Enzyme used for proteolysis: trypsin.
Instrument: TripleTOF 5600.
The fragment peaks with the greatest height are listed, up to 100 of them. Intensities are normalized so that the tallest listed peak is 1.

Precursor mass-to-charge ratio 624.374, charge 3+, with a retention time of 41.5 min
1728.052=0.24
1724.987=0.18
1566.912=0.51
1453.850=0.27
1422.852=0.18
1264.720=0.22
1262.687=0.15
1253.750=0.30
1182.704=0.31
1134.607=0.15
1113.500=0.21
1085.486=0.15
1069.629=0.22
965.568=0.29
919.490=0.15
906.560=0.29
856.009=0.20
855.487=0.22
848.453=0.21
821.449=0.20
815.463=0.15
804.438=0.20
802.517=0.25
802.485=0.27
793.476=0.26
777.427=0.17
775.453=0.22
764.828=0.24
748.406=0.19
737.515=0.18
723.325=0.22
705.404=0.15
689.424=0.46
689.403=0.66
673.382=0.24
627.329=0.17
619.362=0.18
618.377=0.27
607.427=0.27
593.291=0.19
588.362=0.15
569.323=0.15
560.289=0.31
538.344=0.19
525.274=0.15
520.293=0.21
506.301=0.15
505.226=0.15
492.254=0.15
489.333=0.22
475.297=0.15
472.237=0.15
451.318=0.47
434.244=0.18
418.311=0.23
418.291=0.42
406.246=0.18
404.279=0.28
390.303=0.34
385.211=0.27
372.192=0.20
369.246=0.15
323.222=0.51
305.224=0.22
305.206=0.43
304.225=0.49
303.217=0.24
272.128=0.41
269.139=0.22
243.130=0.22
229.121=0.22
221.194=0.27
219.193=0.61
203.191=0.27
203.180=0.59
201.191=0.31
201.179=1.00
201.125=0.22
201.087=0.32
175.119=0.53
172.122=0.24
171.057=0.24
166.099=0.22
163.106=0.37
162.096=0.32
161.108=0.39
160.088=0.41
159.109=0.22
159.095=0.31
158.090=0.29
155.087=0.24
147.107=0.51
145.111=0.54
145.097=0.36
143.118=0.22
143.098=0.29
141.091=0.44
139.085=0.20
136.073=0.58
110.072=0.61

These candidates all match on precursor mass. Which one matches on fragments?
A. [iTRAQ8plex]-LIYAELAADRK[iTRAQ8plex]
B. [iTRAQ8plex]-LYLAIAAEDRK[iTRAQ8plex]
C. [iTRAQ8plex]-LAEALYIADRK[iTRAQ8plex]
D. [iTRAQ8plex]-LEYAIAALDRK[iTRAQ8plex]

C, namely [iTRAQ8plex]-LAEALYIADRK[iTRAQ8plex]. The counts of b and y ions that match are 6 for A, 5 for B, 15 for C and 7 for D.

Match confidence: confident, 99%
Matched peaks: 689.403 b4 | 136.073 imm(Y) | 451.318 y1 | 418.291 b1 | 390.303 a1 | 1182.704 y7 | 1253.750 y8 | 906.560 y5 | 965.568 b6 | 1453.850 y10 | 618.377 b3 | 607.427 y2 | 802.485 b5 | 793.476 y4 | 489.333 b2 | 1069.629 y6 | 1264.720 b9